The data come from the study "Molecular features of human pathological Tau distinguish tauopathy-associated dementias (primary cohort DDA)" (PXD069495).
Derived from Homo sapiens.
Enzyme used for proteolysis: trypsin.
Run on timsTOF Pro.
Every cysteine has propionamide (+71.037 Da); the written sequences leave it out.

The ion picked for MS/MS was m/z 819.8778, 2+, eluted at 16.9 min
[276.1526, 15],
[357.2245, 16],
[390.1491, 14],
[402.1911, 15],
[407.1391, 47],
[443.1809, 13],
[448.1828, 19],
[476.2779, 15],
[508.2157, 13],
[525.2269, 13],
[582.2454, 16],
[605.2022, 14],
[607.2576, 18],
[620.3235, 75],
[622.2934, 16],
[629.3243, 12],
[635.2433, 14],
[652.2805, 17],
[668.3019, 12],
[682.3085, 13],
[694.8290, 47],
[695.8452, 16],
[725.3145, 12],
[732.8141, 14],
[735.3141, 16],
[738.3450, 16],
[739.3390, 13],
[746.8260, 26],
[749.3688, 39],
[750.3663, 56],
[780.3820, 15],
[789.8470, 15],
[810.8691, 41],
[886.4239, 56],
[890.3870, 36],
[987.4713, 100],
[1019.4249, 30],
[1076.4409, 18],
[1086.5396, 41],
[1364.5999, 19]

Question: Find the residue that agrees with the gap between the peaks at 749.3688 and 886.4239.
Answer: That is a gap of 137.0551, so it matches histidine (H) (residue mass 137.0589).

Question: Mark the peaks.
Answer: 987.4713 -> y9, 620.3235 -> y6, 886.4239 -> y8, 407.1391 -> b3-H2O, 694.8290 -> y12(2+), 810.8691 -> precursor-H2O(2+), 1086.5396 -> y10, 749.3688 -> y7, 890.3870 -> b7, 1019.4249 -> b8, 746.8260 -> b13(2+), 1076.4409 -> b9, 652.2805 -> b5, 735.3141 -> b6-H2O, 738.3450 -> y13(2+), 582.2454 -> b10(2+), 276.1526 -> y2, 476.2779 -> y4, 635.2433 -> b5-NH3, 682.3085 -> b12(2+)

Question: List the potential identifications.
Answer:
1. YSCQVTHEGSTVEK, 0.99

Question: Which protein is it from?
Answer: Immunoglobulin lambda-1 light chain (P0DOX8), residues 195 to 208; number of other genes with the same peptide: 5.